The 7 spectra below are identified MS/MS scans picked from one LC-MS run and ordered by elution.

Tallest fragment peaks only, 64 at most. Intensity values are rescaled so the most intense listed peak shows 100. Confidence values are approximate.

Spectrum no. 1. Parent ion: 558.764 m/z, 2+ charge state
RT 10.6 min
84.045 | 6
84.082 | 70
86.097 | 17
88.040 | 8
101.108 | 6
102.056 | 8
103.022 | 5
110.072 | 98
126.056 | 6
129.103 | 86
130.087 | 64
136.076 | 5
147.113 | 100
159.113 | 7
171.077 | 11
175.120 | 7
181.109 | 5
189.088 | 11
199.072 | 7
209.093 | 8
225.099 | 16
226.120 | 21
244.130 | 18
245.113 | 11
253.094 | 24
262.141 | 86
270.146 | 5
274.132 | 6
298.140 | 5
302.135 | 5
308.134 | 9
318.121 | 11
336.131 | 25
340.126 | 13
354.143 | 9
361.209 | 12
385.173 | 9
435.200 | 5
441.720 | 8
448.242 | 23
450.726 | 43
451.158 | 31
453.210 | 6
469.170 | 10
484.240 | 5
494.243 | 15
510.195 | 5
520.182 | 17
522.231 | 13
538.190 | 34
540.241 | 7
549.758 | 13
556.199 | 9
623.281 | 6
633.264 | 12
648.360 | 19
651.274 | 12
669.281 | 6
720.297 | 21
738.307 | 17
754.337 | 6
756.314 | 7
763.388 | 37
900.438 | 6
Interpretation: ESHDSISVDK
Confidence: 0.99
Other contenders: -
PTMs: none
Calculated monoisotopic mass: 1115.5095 Da
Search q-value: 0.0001
Protein: Small soluble cyt c (naxL, Q1Q7P4)
Species: Kuenenia stuttgartiensis
Labelled peaks:
84.045 | 6 E-H2O immonium
84.082 | 70 K-NH3 immonium
86.097 | 17 L/I immonium
88.040 | 8 D immonium
101.108 | 6 K immonium
102.056 | 8 a1+
103.022 | 5 n/a
110.072 | 98 H immonium
126.056 | 6 n/a
129.103 | 86 y1-H2O+
130.087 | 64 y1-NH3+
136.076 | 5 n/a
147.113 | 100 y1+
159.113 | 7 n/a
171.077 | 11 n/a
175.120 | 7 n/a
181.109 | 5 n/a
189.088 | 11 a2+
199.072 | 7 b2-H2O+
209.093 | 8 n/a
225.099 | 16 internal SH
226.120 | 21 n/a
244.130 | 18 y2-H2O+
245.113 | 11 y2-NH3+
253.094 | 24 internal HD
262.141 | 86 y2+
270.146 | 5 n/a
274.132 | 6 n/a
298.140 | 5 n/a
302.135 | 5 internal SVD
308.134 | 9 n/a
318.121 | 11 n/a
336.131 | 25 b3-H2O+
340.126 | 13 internal SHD
354.143 | 9 b3+
361.209 | 12 y3+
385.173 | 9 n/a
435.200 | 5 n/a
441.720 | 8 y8-H2O++
448.242 | 23 y4+
450.726 | 43 y8++
451.158 | 31 b4-H2O+
453.210 | 6 internal HDSI
469.170 | 10 b4+
484.240 | 5 n/a
494.243 | 15 y9++
510.195 | 5 n/a
520.182 | 17 n/a
522.231 | 13 n/a
538.190 | 34 b5-H2O+
540.241 | 7 n/a
549.758 | 13 p-H2O++
556.199 | 9 b5+
623.281 | 6 n/a
633.264 | 12 n/a
648.360 | 19 y6+
651.274 | 12 b6-H2O+
669.281 | 6 b6+
720.297 | 21 n/a
738.307 | 17 b7-H2O+
754.337 | 6 n/a
756.314 | 7 b7+
763.388 | 37 y7+
900.438 | 6 y8+

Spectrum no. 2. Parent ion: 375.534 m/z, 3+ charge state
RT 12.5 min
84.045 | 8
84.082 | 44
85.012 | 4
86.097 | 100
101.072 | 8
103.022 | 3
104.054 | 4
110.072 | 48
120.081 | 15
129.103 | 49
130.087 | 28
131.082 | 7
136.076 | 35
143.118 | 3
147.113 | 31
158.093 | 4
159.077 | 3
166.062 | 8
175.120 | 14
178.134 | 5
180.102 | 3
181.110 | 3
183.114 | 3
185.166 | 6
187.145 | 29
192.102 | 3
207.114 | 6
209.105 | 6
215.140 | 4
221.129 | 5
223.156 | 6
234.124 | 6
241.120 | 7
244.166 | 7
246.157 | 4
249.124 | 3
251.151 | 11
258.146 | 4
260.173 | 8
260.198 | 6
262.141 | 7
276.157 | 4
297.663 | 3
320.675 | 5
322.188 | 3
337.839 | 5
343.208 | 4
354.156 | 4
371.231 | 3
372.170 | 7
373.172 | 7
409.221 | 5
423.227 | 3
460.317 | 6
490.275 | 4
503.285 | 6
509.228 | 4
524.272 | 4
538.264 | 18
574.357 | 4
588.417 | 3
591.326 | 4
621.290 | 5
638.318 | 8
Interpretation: LHAYHLQDK
Confidence: 0.99
Other contenders: -
PTMs: none
Calculated monoisotopic mass: 1123.5774 Da
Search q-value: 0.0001
Protein: Riboflavin biosynthesis protein RibBA (ribA, Q1Q2L0)
Species: Kuenenia stuttgartiensis
Labelled peaks:
84.045 | 8 Q-NH3 immonium
84.082 | 44 K-NH3 immonium
85.012 | 4 n/a
86.097 | 100 L/I immonium
101.072 | 8 Q immonium
103.022 | 3 n/a
104.054 | 4 n/a
110.072 | 48 H immonium
120.081 | 15 n/a
129.103 | 49 y1-H2O+
130.087 | 28 y1-NH3+
131.082 | 7 n/a
136.076 | 35 Y immonium
143.118 | 3 n/a
147.113 | 31 y1+
158.093 | 4 n/a
159.077 | 3 n/a
166.062 | 8 n/a
175.120 | 14 n/a
178.134 | 5 n/a
180.102 | 3 n/a
181.110 | 3 internal HA-CO
183.114 | 3 n/a
185.166 | 6 n/a
187.145 | 29 n/a
192.102 | 3 n/a
207.114 | 6 n/a
209.105 | 6 internal HA
215.140 | 4 n/a
221.129 | 5 n/a
223.156 | 6 a2+
234.124 | 6 b4-H2O++
241.120 | 7 n/a
244.166 | 7 n/a
246.157 | 4 n/a
249.124 | 3 n/a
251.151 | 11 b2+
258.146 | 4 n/a
260.173 | 8 n/a
260.198 | 6 n/a
262.141 | 7 y2+
276.157 | 4 n/a
297.663 | 3 n/a
320.675 | 5 y5++
322.188 | 3 b3+
337.839 | 5 y8+++
343.208 | 4 n/a
354.156 | 4 n/a
371.231 | 3 n/a
372.170 | 7 internal HAY
373.172 | 7 y3-NH3+
409.221 | 5 n/a
423.227 | 3 b7-H2O++
460.317 | 6 n/a
490.275 | 4 n/a
503.285 | 6 y4+
509.228 | 4 internal HAYH
524.272 | 4 n/a
538.264 | 18 n/a
574.357 | 4 n/a
588.417 | 3 n/a
591.326 | 4 n/a
621.290 | 5 n/a
638.318 | 8 n/a

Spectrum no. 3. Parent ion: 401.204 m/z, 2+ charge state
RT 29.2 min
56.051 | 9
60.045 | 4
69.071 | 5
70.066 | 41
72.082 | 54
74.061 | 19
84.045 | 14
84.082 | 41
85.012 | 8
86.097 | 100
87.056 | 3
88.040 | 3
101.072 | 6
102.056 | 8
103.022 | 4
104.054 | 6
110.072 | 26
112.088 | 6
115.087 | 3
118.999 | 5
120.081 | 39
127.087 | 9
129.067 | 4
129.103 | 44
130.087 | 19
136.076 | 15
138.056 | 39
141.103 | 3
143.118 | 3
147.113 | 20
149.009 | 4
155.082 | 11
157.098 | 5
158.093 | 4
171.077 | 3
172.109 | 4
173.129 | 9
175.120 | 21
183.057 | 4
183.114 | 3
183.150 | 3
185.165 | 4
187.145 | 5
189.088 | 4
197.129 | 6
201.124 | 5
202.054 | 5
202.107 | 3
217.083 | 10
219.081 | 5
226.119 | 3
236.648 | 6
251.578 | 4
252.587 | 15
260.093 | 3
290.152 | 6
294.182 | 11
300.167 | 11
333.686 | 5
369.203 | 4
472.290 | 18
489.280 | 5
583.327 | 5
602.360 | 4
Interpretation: AM[Oxidation]AAFFK
Confidence: 0.90
Other contenders: -
PTMs: oxidation on M2
Calculated monoisotopic mass: 800.3891 Da
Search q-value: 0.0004
Protein: Putative cytochrome c (CII) (cyt_C2, Q1PZB6)
Species: Kuenenia stuttgartiensis
Labelled peaks:
56.051 | 9 n/a
60.045 | 4 n/a
69.071 | 5 n/a
70.066 | 41 n/a
72.082 | 54 n/a
74.061 | 19 n/a
84.045 | 14 n/a
84.082 | 41 K-NH3 immonium
85.012 | 8 n/a
86.097 | 100 n/a
87.056 | 3 n/a
88.040 | 3 n/a
101.072 | 6 n/a
102.056 | 8 n/a
103.022 | 4 n/a
104.054 | 6 M immonium
110.072 | 26 n/a
112.088 | 6 n/a
115.087 | 3 n/a
118.999 | 5 n/a
120.081 | 39 F immonium
127.087 | 9 n/a
129.067 | 4 n/a
129.103 | 44 y1-H2O+
130.087 | 19 y1-NH3+
136.076 | 15 n/a
138.056 | 39 n/a
141.103 | 3 n/a
143.118 | 3 n/a
147.113 | 20 y1+
149.009 | 4 n/a
155.082 | 11 b2-CH4SO+
157.098 | 5 n/a
158.093 | 4 n/a
171.077 | 3 n/a
172.109 | 4 n/a
173.129 | 9 n/a
175.120 | 21 n/a
183.057 | 4 n/a
183.114 | 3 n/a
183.150 | 3 n/a
185.165 | 4 n/a
187.145 | 5 n/a
189.088 | 4 n/a
197.129 | 6 n/a
201.124 | 5 n/a
202.054 | 5 n/a
202.107 | 3 n/a
217.083 | 10 n/a
219.081 | 5 b2+
226.119 | 3 b3-CH4SO+
236.648 | 6 n/a
251.578 | 4 n/a
252.587 | 15 n/a
260.093 | 3 n/a
290.152 | 6 n/a
294.182 | 11 y2+
300.167 | 11 n/a
333.686 | 5 n/a
369.203 | 4 p-CH4SO++
472.290 | 18 n/a
489.280 | 5 n/a
583.327 | 5 y5+
602.360 | 4 n/a

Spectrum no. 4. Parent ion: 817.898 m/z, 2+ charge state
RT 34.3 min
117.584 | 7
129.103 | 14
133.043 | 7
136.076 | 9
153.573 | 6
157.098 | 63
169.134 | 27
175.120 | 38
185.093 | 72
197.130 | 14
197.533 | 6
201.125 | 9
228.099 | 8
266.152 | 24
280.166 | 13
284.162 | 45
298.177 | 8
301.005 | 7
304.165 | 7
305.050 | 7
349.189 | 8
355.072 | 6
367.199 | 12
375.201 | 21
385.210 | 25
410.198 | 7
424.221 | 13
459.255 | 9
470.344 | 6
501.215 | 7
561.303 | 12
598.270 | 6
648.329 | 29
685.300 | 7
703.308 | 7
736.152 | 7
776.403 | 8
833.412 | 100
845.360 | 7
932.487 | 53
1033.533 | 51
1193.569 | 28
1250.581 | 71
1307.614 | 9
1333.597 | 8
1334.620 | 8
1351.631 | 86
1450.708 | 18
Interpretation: SPVTGC[Carbamidomethyl]TVGQSSVAER
Confidence: 0.99
Other contenders: -
PTMs: carbamidomethylation on C6
Calculated monoisotopic mass: 1633.7730 Da
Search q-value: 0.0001
Protein: Ion-translocating oxidoreductase complex subunit B (rnfB, Q1PZD0)
Species: Kuenenia stuttgartiensis
Labelled peaks:
117.584 | 7 n/a
129.103 | 14 n/a
133.043 | 7 C(cam) immonium
136.076 | 9 n/a
153.573 | 6 n/a
157.098 | 63 a2+
169.134 | 27 internal PV-CO
175.120 | 38 y1+
185.093 | 72 b2+
197.130 | 14 internal PV
197.533 | 6 n/a
201.125 | 9 internal VT
228.099 | 8 n/a
266.152 | 24 b3-H2O+
280.166 | 13 internal PVT-H2O
284.162 | 45 b3+
298.177 | 8 internal PVT
301.005 | 7 n/a
304.165 | 7 y2+
305.050 | 7 n/a
349.189 | 8 n/a
355.072 | 6 n/a
367.199 | 12 b4-H2O+
375.201 | 21 y3+
385.210 | 25 b4+
410.198 | 7 n/a
424.221 | 13 b5-H2O+
459.255 | 9 n/a
470.344 | 6 n/a
501.215 | 7 n/a
561.303 | 12 y5+
598.270 | 6 n/a
648.329 | 29 y6+
685.300 | 7 b7-H2O+
703.308 | 7 b7+
736.152 | 7 n/a
776.403 | 8 y7+
833.412 | 100 y8+
845.360 | 7 n/a
932.487 | 53 y9+
1033.533 | 51 y10+
1193.569 | 28 y11+
1250.581 | 71 y12+
1307.614 | 9 n/a
1333.597 | 8 y13-H2O+
1334.620 | 8 y13-NH3+
1351.631 | 86 y13+
1450.708 | 18 y14+

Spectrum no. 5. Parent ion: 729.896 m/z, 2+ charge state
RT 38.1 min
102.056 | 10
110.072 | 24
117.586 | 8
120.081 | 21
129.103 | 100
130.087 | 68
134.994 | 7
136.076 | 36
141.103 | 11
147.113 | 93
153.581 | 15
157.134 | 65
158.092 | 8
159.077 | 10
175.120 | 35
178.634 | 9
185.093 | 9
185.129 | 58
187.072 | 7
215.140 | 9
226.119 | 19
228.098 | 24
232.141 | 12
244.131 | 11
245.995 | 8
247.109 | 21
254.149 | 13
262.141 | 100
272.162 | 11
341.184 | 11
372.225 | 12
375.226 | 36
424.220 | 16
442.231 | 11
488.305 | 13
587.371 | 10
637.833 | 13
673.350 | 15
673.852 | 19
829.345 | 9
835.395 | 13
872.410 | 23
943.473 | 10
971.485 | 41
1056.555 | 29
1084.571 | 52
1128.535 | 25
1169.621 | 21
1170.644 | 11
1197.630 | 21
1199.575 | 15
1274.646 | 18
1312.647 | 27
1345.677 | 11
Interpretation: IASAEDREVLLDK
Confidence: 0.98
Other contenders: -
PTMs: none
Calculated monoisotopic mass: 1457.7726 Da
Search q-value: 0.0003
Protein: Sulfate adenylyltransferase (sat, Q1Q354)
Species: Kuenenia stuttgartiensis
Labelled peaks:
102.056 | 10 E immonium
110.072 | 24 n/a
117.586 | 8 n/a
120.081 | 21 n/a
129.103 | 100 y1-H2O+
130.087 | 68 y1-NH3+
134.994 | 7 n/a
136.076 | 36 n/a
141.103 | 11 n/a
147.113 | 93 y1+
153.581 | 15 n/a
157.134 | 65 a2+
158.092 | 8 n/a
159.077 | 10 internal AS
175.120 | 35 n/a
178.634 | 9 n/a
185.093 | 9 n/a
185.129 | 58 b2+
187.072 | 7 n/a
215.140 | 9 n/a
226.119 | 19 n/a
228.098 | 24 n/a
232.141 | 12 n/a
244.131 | 11 y2-H2O+
245.995 | 8 n/a
247.109 | 21 n/a
254.149 | 13 b3-H2O+
262.141 | 100 y2+
272.162 | 11 b3+
341.184 | 11 n/a
372.225 | 12 n/a
375.226 | 36 y3+
424.220 | 16 n/a
442.231 | 11 n/a
488.305 | 13 y4+
587.371 | 10 y5+
637.833 | 13 y11++
673.350 | 15 y12++
673.852 | 19 y12++ M+1
829.345 | 9 n/a
835.395 | 13 n/a
872.410 | 23 b8+
943.473 | 10 n/a
971.485 | 41 b9+
1056.555 | 29 n/a
1084.571 | 52 b10+
1128.535 | 25 n/a
1169.621 | 21 y10-H2O+
1170.644 | 11 n/a
1197.630 | 21 b11+
1199.575 | 15 n/a
1274.646 | 18 y11+
1312.647 | 27 n/a
1345.677 | 11 y12+

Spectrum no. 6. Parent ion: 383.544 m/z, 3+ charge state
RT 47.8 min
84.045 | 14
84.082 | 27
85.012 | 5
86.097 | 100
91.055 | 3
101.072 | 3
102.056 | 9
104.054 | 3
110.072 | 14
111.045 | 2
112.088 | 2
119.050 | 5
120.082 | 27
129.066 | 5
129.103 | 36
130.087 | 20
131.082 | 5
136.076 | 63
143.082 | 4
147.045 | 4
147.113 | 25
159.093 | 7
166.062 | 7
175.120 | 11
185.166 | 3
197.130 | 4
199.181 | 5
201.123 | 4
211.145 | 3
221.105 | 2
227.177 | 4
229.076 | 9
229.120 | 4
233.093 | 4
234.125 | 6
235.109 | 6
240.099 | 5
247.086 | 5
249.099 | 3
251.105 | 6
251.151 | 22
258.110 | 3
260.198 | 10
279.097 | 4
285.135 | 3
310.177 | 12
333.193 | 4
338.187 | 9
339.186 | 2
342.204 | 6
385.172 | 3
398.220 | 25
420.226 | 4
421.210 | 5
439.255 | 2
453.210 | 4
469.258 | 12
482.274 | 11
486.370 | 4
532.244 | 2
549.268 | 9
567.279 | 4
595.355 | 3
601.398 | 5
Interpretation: IHFAIEQYK
Confidence: 0.99
Other contenders: -
PTMs: none
Calculated monoisotopic mass: 1147.6026 Da
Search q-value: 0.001
Protein: Ribbon-helix-helix protein CopG domain-containing protein (KsCSTR_02310, A0A6G7GJ11)
Species: Kuenenia stuttgartiensis
Labelled peaks:
84.045 | 14 E-H2O immonium
84.082 | 27 K-NH3 immonium
85.012 | 5 n/a
86.097 | 100 L/I immonium
91.055 | 3 n/a
101.072 | 3 Q immonium
102.056 | 9 E immonium
104.054 | 3 n/a
110.072 | 14 H immonium
111.045 | 2 n/a
112.088 | 2 n/a
119.050 | 5 n/a
120.082 | 27 F immonium
129.066 | 5 n/a
129.103 | 36 y1-H2O+
130.087 | 20 y1-NH3+
131.082 | 5 n/a
136.076 | 63 Y immonium
143.082 | 4 n/a
147.045 | 4 n/a
147.113 | 25 y1+
159.093 | 7 n/a
166.062 | 7 n/a
175.120 | 11 n/a
185.166 | 3 n/a
197.130 | 4 n/a
199.181 | 5 n/a
201.123 | 4 n/a
211.145 | 3 n/a
221.105 | 2 n/a
227.177 | 4 n/a
229.076 | 9 n/a
229.120 | 4 n/a
233.093 | 4 n/a
234.125 | 6 n/a
235.109 | 6 n/a
240.099 | 5 internal EQ-H2O
247.086 | 5 n/a
249.099 | 3 n/a
251.105 | 6 n/a
251.151 | 22 b2+
258.110 | 3 internal EQ
260.198 | 10 n/a
279.097 | 4 n/a
285.135 | 3 internal HF
310.177 | 12 y2+
333.193 | 4 n/a
338.187 | 9 n/a
339.186 | 2 n/a
342.204 | 6 n/a
385.172 | 3 n/a
398.220 | 25 b3+
420.226 | 4 b7++
421.210 | 5 y3-NH3+
439.255 | 2 n/a
453.210 | 4 n/a
469.258 | 12 b4+
482.274 | 11 n/a
486.370 | 4 n/a
532.244 | 2 n/a
549.268 | 9 y4-H2O+
567.279 | 4 y4+
595.355 | 3 n/a
601.398 | 5 n/a

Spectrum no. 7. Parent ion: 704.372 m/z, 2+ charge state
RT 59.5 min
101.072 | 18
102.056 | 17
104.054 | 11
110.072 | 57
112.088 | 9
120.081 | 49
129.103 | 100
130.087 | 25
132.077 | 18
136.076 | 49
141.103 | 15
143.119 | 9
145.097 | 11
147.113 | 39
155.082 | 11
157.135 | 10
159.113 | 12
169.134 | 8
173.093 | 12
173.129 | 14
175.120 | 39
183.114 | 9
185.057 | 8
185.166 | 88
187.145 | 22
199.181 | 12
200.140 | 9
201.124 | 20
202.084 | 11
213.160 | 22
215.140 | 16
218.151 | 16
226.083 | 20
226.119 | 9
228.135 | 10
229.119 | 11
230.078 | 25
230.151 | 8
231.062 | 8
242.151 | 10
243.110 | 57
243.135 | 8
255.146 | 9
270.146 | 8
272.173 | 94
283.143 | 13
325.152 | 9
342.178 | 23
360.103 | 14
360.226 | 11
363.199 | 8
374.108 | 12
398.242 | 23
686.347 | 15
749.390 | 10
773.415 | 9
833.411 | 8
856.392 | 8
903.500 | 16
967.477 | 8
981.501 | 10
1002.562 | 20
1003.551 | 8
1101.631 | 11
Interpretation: NQVVSLSM[Oxidation]LASSR
Confidence: 0.90
Other contenders: -
PTMs: oxidation on M8
Calculated monoisotopic mass: 1406.7188 Da
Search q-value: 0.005
Protein: ATP synthase subunit b (atpF, A0A2C9CAF7)
Species: Kuenenia stuttgartiensis
Labelled peaks:
101.072 | 18 Q immonium
102.056 | 17 n/a
104.054 | 11 M immonium
110.072 | 57 n/a
112.088 | 9 R-NH3 immonium
120.081 | 49 n/a
129.103 | 100 n/a
130.087 | 25 n/a
132.077 | 18 n/a
136.076 | 49 n/a
141.103 | 15 n/a
143.119 | 9 n/a
145.097 | 11 n/a
147.113 | 39 n/a
155.082 | 11 n/a
157.135 | 10 n/a
159.113 | 12 n/a
169.134 | 8 n/a
173.093 | 12 n/a
173.129 | 14 n/a
175.120 | 39 y1+
183.114 | 9 n/a
185.057 | 8 n/a
185.166 | 88 n/a
187.145 | 22 n/a
199.181 | 12 n/a
200.140 | 9 n/a
201.124 | 20 n/a
202.084 | 11 n/a
213.160 | 22 n/a
215.140 | 16 n/a
218.151 | 16 n/a
226.083 | 20 b2-NH3+
226.119 | 9 n/a
228.135 | 10 n/a
229.119 | 11 n/a
230.078 | 25 n/a
230.151 | 8 n/a
231.062 | 8 n/a
242.151 | 10 n/a
243.110 | 57 b2+
243.135 | 8 n/a
255.146 | 9 n/a
270.146 | 8 n/a
272.173 | 94 n/a
283.143 | 13 n/a
325.152 | 9 b3-NH3+
342.178 | 23 b3+
360.103 | 14 n/a
360.226 | 11 n/a
363.199 | 8 n/a
374.108 | 12 n/a
398.242 | 23 n/a
686.347 | 15 n/a
749.390 | 10 n/a
773.415 | 9 n/a
833.411 | 8 n/a
856.392 | 8 n/a
903.500 | 16 n/a
967.477 | 8 y9+
981.501 | 10 n/a
1002.562 | 20 y10-CH4SO+
1003.551 | 8 n/a
1101.631 | 11 y11-CH4SO+

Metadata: Species in the dataset: Candidatus Kuenenia stuttgartensis and Candidatus Brocadia sapporoensis. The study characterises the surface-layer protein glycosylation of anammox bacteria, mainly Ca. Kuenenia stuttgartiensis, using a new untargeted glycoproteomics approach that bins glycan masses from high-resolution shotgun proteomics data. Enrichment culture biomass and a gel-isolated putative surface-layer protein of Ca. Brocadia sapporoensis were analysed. The sample: material: enrichment culture biomass. Digestion of the proteins employed trypsin. Spectra were recorded on Q Exactive using HCD fragmentation.